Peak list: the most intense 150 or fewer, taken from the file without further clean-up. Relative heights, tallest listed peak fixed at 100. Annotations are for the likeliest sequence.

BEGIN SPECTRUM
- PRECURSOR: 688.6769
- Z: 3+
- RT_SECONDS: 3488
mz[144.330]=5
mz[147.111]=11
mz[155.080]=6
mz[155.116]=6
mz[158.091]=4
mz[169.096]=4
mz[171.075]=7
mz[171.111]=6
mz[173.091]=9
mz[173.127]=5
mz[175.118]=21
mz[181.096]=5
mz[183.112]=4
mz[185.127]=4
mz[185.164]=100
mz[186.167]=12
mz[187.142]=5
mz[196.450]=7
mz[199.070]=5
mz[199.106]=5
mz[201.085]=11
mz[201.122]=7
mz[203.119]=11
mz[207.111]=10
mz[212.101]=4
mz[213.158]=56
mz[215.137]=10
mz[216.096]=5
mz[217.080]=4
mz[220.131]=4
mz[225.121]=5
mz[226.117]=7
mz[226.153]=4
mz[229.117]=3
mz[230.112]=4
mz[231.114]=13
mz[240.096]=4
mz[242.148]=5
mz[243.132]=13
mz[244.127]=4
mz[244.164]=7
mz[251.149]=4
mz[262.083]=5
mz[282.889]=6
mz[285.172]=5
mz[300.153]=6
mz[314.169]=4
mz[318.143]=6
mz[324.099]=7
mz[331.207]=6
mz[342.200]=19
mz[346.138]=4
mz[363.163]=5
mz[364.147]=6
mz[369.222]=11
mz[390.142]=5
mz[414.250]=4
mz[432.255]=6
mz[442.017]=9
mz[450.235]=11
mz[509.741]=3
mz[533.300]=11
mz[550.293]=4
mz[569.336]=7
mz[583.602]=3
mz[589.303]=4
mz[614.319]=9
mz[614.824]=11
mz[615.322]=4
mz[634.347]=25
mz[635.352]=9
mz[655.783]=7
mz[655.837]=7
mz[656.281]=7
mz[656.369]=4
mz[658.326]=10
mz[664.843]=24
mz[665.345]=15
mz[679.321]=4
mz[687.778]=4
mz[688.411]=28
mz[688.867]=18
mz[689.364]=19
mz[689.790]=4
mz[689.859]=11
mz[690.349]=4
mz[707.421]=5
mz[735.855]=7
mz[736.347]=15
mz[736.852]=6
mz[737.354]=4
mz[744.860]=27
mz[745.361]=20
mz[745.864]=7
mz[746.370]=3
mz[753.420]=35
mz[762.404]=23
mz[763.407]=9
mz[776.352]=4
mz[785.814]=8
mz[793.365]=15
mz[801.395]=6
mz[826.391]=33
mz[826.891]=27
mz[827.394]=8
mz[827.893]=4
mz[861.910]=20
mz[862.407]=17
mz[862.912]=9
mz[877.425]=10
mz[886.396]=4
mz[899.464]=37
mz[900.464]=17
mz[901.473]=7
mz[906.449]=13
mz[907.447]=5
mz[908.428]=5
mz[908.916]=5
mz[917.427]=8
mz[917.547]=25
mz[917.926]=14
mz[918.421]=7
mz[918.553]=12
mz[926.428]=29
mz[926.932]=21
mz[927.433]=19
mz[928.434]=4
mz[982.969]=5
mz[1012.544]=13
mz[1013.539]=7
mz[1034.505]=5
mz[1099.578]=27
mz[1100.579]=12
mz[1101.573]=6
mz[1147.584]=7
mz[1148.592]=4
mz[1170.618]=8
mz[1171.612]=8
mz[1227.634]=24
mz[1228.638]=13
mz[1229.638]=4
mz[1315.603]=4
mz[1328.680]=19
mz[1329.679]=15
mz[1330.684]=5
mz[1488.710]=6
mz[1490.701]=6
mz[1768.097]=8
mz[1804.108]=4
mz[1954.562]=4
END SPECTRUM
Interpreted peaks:
y1 +R 175.118
y3 +GV 331.207
y4 +T 432.255
y5 +T 533.300
y6 +T 634.347
y7 +Q 762.404
y8 +H 899.464
y8²⁺ 450.235
y9 +L 1012.544
y10 +S 1099.578
y10²⁺ 550.293
y11 +A 1170.618
y12 +G 1227.634
y12²⁺ 614.319
y13 +T 1328.680
y13²⁺ 664.843
y14 +C(cam) 1488.710
y14²⁺ 744.860
y15²⁺ +Y 826.391
y16²⁺ +A 861.910
y17²⁺ +E 926.428
y18²⁺ +I 982.969
b2 +VI 213.158
b3 +E 342.200
y1-NH3 158.091
y13-H2O²⁺ 655.837
y14-H2O²⁺ 735.855
y14-NH3²⁺ 736.347
y17-H2O²⁺ 917.427
a2 185.164
int(EA-CO) 173.091
int(SL-CO) 173.127
int(SL-H2O) 183.112
int(EA) 201.085
int(SL) 201.122
int(QT-H2O) 212.101
int(IE-CO) 215.137
int(GAS) 216.096
int(IE-H2O) 225.121
int(QT) 230.112
int(IE) 243.132
int(LH) 251.149
int(C(cam)T) 262.083
int(IEA) 314.169
int(YC(cam)) 324.099
int(EAY-H2O) 346.138
int(EAY) 364.147
int(C(cam)TGA) 390.142
a2 13C 186.167
y12²⁺ 13C 614.824
y12²⁺ 13C2 615.322
y6 13C 635.352
y13²⁺ 13C 665.345
y14-NH3²⁺ 13C 736.852
y14-NH3²⁺ 13C2 737.354
y14²⁺ 13C 745.361
y14²⁺ 13C2 745.864
y14²⁺ 13C3 746.370
y7 13C 763.407
y15²⁺ 13C 826.891
y15²⁺ 13C2 827.394
y15²⁺ 13C3 827.893
y16²⁺ 13C 862.407
y16²⁺ 13C2 862.912
y8 13C 900.464
y8 13C2 901.473
y17-H2O²⁺ 13C 917.926
y17-H2O²⁺ 13C2 918.421
y17²⁺ 13C 926.932
y17²⁺ 13C2 927.433
y9 13C 1013.539
y10 13C 1100.579
y10 13C2 1101.573
y11 13C 1171.612
y12 13C 1228.638
y12 13C2 1229.638
y13 13C 1329.679
y13 13C2 1330.684
Top candidate: VIEAYC(cam)TGASLHQTTTGVR
Chance of being right: 0.99
Could also be: none
Explained intensity: 66%
Cleavages seen: 17 of 18
From protein: Rac/Cdc42 guanine nucleotide exchange factor 6 (ARHGEF6, A0A671UXJ8)
Observed mass: 2063.009 Da
Residues whose order the peaks leave open: G17-V18

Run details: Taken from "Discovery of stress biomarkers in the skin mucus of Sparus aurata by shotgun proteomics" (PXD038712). Species: Sparus aurata. Sample details: material: skin mucus; treatment: repeated net-handling. Digestion of the proteins employed trypsin. Mass spectrometer: Q Exactive.